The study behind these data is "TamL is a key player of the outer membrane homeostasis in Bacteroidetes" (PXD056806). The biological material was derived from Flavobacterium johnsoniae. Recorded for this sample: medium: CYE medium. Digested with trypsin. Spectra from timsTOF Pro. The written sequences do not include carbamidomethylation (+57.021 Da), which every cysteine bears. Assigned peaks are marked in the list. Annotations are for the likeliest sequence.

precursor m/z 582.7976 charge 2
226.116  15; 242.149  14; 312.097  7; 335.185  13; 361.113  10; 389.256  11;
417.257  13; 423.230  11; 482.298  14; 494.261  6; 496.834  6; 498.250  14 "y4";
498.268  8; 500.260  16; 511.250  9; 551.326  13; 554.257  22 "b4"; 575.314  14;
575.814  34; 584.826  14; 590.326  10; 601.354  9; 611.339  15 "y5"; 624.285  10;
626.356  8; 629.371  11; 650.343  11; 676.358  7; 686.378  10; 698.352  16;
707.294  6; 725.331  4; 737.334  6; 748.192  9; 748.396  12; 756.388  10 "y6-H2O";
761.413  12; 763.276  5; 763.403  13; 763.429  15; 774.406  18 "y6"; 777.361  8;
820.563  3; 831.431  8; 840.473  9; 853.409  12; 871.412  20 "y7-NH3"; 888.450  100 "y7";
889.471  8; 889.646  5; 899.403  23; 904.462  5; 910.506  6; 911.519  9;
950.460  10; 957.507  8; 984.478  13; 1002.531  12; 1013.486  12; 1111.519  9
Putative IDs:
  YINYIYSTK 0.99
Molecular formula: C56H81N11O16 | Calculated monoisotopic mass: 1163.5863 Da | Precursor mass error: -4.8 ppm | Intensity explained: 26% | Cleavages seen: 4 of 8 | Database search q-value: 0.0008 | From protein: UDP-3-O-acylglucosamine N-acyltransferase (lpxD, A0A1M5SPK6)